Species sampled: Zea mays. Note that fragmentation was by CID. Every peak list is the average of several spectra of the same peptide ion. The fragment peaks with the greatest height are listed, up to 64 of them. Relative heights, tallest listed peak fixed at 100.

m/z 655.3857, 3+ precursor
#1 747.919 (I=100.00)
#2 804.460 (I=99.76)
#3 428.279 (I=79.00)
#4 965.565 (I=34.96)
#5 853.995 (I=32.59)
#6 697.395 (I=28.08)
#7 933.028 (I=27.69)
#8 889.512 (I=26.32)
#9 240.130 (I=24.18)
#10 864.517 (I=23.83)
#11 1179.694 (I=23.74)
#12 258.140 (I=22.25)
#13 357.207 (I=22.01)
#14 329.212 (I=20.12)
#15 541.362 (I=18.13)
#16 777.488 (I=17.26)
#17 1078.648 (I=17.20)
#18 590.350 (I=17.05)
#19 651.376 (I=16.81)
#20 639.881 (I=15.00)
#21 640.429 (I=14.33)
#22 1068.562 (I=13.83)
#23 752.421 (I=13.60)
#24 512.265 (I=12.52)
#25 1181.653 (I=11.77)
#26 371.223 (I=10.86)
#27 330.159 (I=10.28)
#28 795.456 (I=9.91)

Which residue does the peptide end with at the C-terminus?
The residue is lysine (K).

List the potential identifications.
VSAVITDVTLTSHVIPIAK (99%)

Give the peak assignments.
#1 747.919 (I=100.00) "y14++"
#2 804.460 (I=99.76) "y15++"
#3 428.279 (I=79.00) "y4"
#4 965.565 (I=34.96) "y9"
#5 853.995 (I=32.59) "y16++"
#6 697.395 (I=28.08) "y13++"
#7 933.028 (I=27.69) "y18++"
#8 889.512 (I=26.32) "y17++"
#9 240.130 (I=24.18) "b3-H2O"
#10 864.517 (I=23.83) "y8"
#11 1179.694 (I=23.74) "y11"
#12 258.140 (I=22.25) "b3"
#13 357.207 (I=22.01) "b4"
#14 329.212 (I=20.12) "a4"
#15 541.362 (I=18.13) "y5"
#16 777.488 (I=17.26) "y7"
#17 1078.648 (I=17.20) "y10"
#18 590.350 (I=17.05) "y11++"
#19 651.376 (I=16.81) "?"
#20 639.881 (I=15.00) "y12++"
#21 640.429 (I=14.33) "y6"
#22 1068.562 (I=13.83) "?"
#23 752.421 (I=13.60) "?"
#24 512.265 (I=12.52) "?"
#25 1181.653 (I=11.77) "?"
#26 371.223 (I=10.86) "internal SAVI"
#27 330.159 (I=10.28) "internal ITD"
#28 795.456 (I=9.91) "y15-H2O++"

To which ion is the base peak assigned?
The signal at m/z 747.919 corresponds to y14++, namely the last 14 residues (TDVTLTSHVIPIAK), charge 2+.

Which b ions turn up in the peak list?
b3 and b4.

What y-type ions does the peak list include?
y4, y5, y6, y7, y8, y9, y10, y11, y12, y13, y14, y15, y16, y17 and y18.